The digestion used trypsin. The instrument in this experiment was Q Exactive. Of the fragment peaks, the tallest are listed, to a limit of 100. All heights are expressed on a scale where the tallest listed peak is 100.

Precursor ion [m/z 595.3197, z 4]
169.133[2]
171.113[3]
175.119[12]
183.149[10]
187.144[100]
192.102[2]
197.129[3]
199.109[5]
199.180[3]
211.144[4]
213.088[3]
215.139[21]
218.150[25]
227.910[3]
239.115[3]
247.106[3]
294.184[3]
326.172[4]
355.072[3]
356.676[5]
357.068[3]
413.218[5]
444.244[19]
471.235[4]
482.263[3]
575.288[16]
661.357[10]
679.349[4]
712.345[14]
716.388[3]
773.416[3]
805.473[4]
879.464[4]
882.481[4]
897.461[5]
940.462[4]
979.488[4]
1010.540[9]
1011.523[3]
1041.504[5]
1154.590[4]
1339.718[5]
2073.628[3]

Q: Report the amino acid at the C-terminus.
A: That is lysine (K).

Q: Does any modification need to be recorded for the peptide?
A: No, nothing to report.

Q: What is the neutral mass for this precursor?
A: 2377.250 Da; that is (m/z − 1.00728) times 4.

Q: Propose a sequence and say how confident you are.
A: TLQTWRPDLILTDIHMPEAK 99%

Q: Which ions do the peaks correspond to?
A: 187.144 -> a2; 197.129 -> b2-H2O; 213.088 -> int(PD); 215.139 -> b2; 218.150 -> y2; 326.172 -> b3-NH3; 356.676 -> y6(2+); 413.218 -> y7(2+); 444.244 -> b4; 575.288 -> y5; 712.345 -> y6; 940.462 -> y8; 1041.504 -> y9; 1154.590 -> y10